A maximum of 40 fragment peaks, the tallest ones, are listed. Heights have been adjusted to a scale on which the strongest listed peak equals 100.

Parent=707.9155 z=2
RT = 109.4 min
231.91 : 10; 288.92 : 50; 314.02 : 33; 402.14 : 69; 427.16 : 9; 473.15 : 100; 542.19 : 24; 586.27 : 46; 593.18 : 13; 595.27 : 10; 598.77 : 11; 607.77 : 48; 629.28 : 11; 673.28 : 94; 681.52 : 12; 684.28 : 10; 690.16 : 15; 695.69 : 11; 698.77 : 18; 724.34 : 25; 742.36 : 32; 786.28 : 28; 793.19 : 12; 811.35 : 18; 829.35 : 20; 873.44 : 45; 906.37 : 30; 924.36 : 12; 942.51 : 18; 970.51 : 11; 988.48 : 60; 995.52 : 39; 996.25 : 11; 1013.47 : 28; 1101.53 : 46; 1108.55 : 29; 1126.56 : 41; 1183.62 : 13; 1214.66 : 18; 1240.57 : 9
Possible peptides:
#1 SILLDSLSLALGGR, 0.99
Modified residues: none | Elemental formula: C62H111N17O20 | Calculated monoisotopic mass: 1413.8191 Da | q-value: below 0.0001 | Observed mass: 1413.816 Da | Order taken from the database: S1-I2
Peak annotations:
231.91 : 10 (y2); 288.92 : 50 (y3); 314.02 : 33 (b3); 402.14 : 69 (y4); 427.16 : 9 (b4); 473.15 : 100 (y5); 542.19 : 24 (b5); 586.27 : 46 (y6); 593.18 : 13 (unknown); 595.27 : 10 (unknown); 598.77 : 11 (y12-H2O++); 607.77 : 48 (y12++); 629.28 : 11 (b6); 673.28 : 94 (y7); 681.52 : 12 (unknown); 684.28 : 10 (unknown); 690.16 : 15 (unknown); 695.69 : 11 (unknown); 698.77 : 18 (precursor-H2O++); 724.34 : 25 (b7-H2O); 742.36 : 32 (b7); 786.28 : 28 (y8); 793.19 : 12 (unknown); 811.35 : 18 (b8-H2O); 829.35 : 20 (b8); 873.44 : 45 (y9); 906.37 : 30 (unknown); 924.36 : 12 (b9-H2O); 942.51 : 18 (b9); 970.51 : 11 (y10-H2O); 988.48 : 60 (y10); 995.52 : 39 (b10-H2O); 996.25 : 11 (unknown); 1013.47 : 28 (b10); 1101.53 : 46 (y11); 1108.55 : 29 (b11-H2O); 1126.56 : 41 (b11); 1183.62 : 13 (b12); 1214.66 : 18 (y12); 1240.57 : 9 (b13)

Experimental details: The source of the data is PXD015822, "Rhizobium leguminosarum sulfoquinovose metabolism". The sample material stems from Rhizobium cf. leguminosarum. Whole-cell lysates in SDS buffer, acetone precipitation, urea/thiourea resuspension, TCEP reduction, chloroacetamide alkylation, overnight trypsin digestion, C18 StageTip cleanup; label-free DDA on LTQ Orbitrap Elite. Sample conditions: material: whole cell lysate; treatment: sulfoquinovose. The digestion used trypsin. Recorded with CID fragmentation (instrument: LTQ Orbitrap Elite). MS2 resolution: low (0.5 m/z tolerance).